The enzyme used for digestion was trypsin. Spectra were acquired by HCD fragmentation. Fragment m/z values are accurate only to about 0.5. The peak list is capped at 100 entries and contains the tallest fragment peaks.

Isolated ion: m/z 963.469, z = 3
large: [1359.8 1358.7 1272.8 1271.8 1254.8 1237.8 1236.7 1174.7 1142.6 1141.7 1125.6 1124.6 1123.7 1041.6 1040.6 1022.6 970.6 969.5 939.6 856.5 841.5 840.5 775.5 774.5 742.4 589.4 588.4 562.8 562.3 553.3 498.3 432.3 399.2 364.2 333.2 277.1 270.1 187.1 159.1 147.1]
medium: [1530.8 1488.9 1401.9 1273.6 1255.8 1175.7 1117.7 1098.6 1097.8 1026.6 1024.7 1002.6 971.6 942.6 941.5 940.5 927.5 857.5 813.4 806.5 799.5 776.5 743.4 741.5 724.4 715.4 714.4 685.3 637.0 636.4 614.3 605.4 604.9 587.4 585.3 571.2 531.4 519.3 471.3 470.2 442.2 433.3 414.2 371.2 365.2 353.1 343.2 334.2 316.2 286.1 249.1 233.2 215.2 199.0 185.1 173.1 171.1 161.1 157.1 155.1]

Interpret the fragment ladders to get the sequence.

For the precursor at m/z 963.469 in charge state 3+, the neutral mass is 2887.385 Da.

Reading the y ions from the C-terminus, with water plus a proton (19.018) as the start:
y1 147.1: +128.1 = K/Q
y2 333.2: +186.1 = W
y3 432.3: +99.1 = V
y4 531.4: +99.1 = V
y5 588.4: +57.0 = G
y6 774.5: +186.1 = W
y8 1002.6: +228.1 = possibly D + L/I, or E + V, or M + P, or N + N (order not shown)
y9 1117.7: +115.1 = D
y10 1174.7: +57.0 = G
y11 1271.8: +97.1 = P
y12 1358.7: +86.9 = S
Subtract the last y ion from the whole peptide (MH+): 1529.7 = a gap, not read here

Reading from the N-terminal end, the b series starts at a proton (1.007):
b? 605.4: +604.4 = a gap, not read here
b? 742.4: +137.0 = H
b? 799.5: +57.1 = G
b? 856.5: +57.0 = G
b? 969.5: +113.0 = L/I
b? 1040.6: +71.1 = A
b? 1141.7: +101.1 = T
b? 1254.8: +113.1 = L/I
b? 1401.9: +147.1 = F
b? 1530.8: +128.9 = E

From these steps alone: {604.4}HGGLATLFESPGD{228.1}WGVVW(K/Q). Each L may be isoleucine.

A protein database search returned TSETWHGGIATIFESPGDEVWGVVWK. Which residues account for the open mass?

Gap 604.4 -> TSETW (604.249)
Gap 228.1 -> EV (228.111)
Its calculated mass is 2887.382 Da, and the precursor gives 2887.385.

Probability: 99%
Ion assignments:
| m/z | ion |
|---|---|
| 147.1 | y1 |
| 159.1 | imm. W |
| 171.1 | b2-H2O |
| 316.2 | y2-NH3 |
| 333.2 | y2 |
| 432.3 | y3 |
| 531.4 | y4 |
| 587.4 | b5-H2O |
| 588.4 | y5 |
| 589.4 | y5 isotope |
| 605.4 | b5 |
| 636.4 | y11 2+ |
| 724.4 | b6-H2O |
| 742.4 | b6 |
| 743.4 | b6 isotope |
| 774.5 | y6 |
| 775.5 | y6 isotope |
| 799.5 | b7 |
| 856.5 | b8 |
| 857.5 | b8 isotope |
| 941.5 | a9 |
| 969.5 | b9 |
| 970.6 | b9 isotope |
| 1002.6 | y8 |
| 1022.6 | b10-H2O |
| 1040.6 | b10 |
| 1041.6 | b10 isotope |
| 1117.7 | y9 |
| 1123.7 | b11-H2O |
| 1124.6 | b11-H2O isotope |
| 1141.7 | b11 |
| 1174.7 | y10 |
| 1175.7 | y10 isotope |
| 1236.7 | b12-H2O |
| 1237.8 | b12-H2O isotope |
| 1254.8 | b12 |
| 1255.8 | b12 isotope |
| 1271.8 | y11 |
| 1358.7 | y12 |
| 1359.8 | y12 isotope |
| 1401.9 | b13 |
| 1530.8 | b14 |